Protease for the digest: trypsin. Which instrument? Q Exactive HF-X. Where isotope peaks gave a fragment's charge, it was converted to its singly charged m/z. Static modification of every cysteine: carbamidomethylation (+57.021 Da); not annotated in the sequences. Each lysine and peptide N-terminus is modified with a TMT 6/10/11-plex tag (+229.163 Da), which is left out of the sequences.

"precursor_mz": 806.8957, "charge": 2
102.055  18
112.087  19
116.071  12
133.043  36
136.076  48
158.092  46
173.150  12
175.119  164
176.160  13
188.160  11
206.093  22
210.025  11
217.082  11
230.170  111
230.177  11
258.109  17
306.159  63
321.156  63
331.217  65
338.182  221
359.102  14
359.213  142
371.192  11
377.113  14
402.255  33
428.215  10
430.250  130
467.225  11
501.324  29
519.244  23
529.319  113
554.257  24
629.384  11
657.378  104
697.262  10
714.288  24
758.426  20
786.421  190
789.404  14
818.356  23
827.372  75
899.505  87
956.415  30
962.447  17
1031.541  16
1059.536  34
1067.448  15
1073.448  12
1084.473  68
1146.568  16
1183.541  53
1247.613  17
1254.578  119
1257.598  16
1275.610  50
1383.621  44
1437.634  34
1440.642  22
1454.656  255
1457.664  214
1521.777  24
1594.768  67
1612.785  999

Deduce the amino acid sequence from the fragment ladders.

Precursor m/z = 806.8957, charge = 2+, neutral mass = 1611.777 Da.

Starting from water plus a proton (19.018), the y series reads from the C-terminus:
y1 175.119: +156.101 = R
y2 338.182: +163.063 = Y
y3 467.225: +129.043 = E
y4 554.257: +87.032 = S
y5 714.288: +160.031 = C(+57.02)
y6 827.372: +113.084 = L/I
y7 956.415: +129.043 = E
y8 1084.473: +128.058 = Q
y9 1183.541: +99.068 = V
y10 1254.578: +71.037 = A
Step from the last y ion to MH+: 358.21 = E with the terminal +229.16

b ladder from the N-terminus, baseline proton = 1.007:
b1 359.213: +358.206 = E with the terminal +229.16
b2 430.250: +71.037 = A
b3 529.319: +99.069 = V
b4 657.378: +128.059 = Q
b5 786.421: +129.043 = E
b6 899.505: +113.084 = L/I
b7 1059.536: +160.031 = C(+57.02)
b8 1146.568: +87.032 = S
b9 1275.610: +129.042 = E
Last b ion to MH+ minus water: 319.16 = a mass that would fit R + Y

Result: EAVQELCSEYR, 1611.777 Da (calculated). Telling L from I takes more than these masses.

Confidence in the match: 99%
Marked peaks: {"imm(E)": 102.055, "imm(R-NH3)": 112.087, "imm(C(cam))": 133.043, "imm(Y)": 136.076, "y1-NH3": 158.092, "y1": 175.119, "int SE": 217.082, "tag ion": 230.170, "int QE": 258.109, "y2-NH3": 321.156, "a1": 331.217, "y2": 338.182, "int CSE-H2O": 359.102, "b1": 359.213, "int QEL": 371.192, "int CSE": 377.113, "a2": 402.255, "int AVQE": 428.215, "b2": 430.250, "y3": 467.225, "a3": 501.324, "b3": 529.319, "y4": 554.257, "a4": 629.384, "b4": 657.378, "y5-NH3": 697.262, "y5": 714.288, "a5": 758.426, "b5": 786.421, "y6": 827.372, "b6": 899.505, "y7": 956.415, "a7": 1031.541, "b7": 1059.536, "y8-NH3": 1067.448, "y8": 1084.473, "b8": 1146.568, "y9": 1183.541, "a9": 1247.613, "y10": 1254.578, "b9-H2O": 1257.598, "b9": 1275.610, "precursor": 1612.785}